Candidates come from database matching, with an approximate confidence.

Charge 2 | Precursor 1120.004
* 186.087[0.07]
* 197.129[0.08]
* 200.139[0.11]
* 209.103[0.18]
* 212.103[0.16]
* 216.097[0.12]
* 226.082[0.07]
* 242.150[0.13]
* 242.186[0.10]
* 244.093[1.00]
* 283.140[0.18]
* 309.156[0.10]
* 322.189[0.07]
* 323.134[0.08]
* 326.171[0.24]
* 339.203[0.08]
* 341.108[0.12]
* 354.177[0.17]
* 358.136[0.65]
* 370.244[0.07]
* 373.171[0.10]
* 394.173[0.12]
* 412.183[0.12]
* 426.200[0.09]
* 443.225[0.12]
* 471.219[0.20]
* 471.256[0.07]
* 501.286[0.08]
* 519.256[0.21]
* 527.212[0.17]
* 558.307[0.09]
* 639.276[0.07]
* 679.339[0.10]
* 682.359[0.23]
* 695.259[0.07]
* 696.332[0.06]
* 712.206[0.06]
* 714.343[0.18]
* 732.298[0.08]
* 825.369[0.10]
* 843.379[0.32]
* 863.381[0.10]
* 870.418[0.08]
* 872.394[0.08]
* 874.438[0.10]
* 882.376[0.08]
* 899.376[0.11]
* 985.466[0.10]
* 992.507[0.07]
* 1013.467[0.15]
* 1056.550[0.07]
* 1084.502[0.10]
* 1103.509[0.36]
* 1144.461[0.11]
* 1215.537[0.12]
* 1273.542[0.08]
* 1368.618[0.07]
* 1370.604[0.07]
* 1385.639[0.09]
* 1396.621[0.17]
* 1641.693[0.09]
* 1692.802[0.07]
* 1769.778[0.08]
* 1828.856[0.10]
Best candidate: NENIKDEPEGQDGMKGIAMY (high)
Mods: none; Elemental formula: C93H147N25O35S2; Calculated monoisotopic mass: 2237.9933 Da; Share of listed intensity explained: 47%; Bond coverage: 7 of 19; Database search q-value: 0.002; Protein: WD_REPEATS_REGION domain-containing protein (pwp-1, Q9NAQ2); Residues: 88-107; Species: Caenorhabditis elegans; Precursor neutral mass: 2237.993 Da; Stretches of unproven order: N1-E2, K5-D6, P8-D12, G13-M14, K15-Y20
Ion assignments:
b2+: 244.093
b3+: 358.136
b7+: 843.379
y6+: 682.359
b4+: 471.219
b6+: 714.343
y13+: 1396.621
internal PEGQD: 527.212
internal GIA: 242.150
b3-NH3+: 341.108
a4+: 443.225
a2+: 216.097
internal PEGQ: 412.183
internal KDE: 373.171
b7-H2O+: 825.369
b16-NH3++: 863.381
y8+: 870.418
internal NIKD: 471.256
b2-H2O+: 226.082
internal KGIA: 370.244
b6-H2O+: 696.332

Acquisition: The material is from Caenorhabditis elegans. Sample conditions: strain: syp-4::ha(ie29); gfp::cosa-1(meIs8); genotype: HA-tagged SYP-4, GFP-tagged COSA-1; material: meiotic nuclei from germline; time: young adult (48 hours after L1); medium: peptone-enriched nematode growth medium with E. coli OP50; treatment: bait: anti-HA antibody (SYP-4::HA); extract: anti-HA immunoprecipitation, in-gel digestion. Protease: chymotrypsin.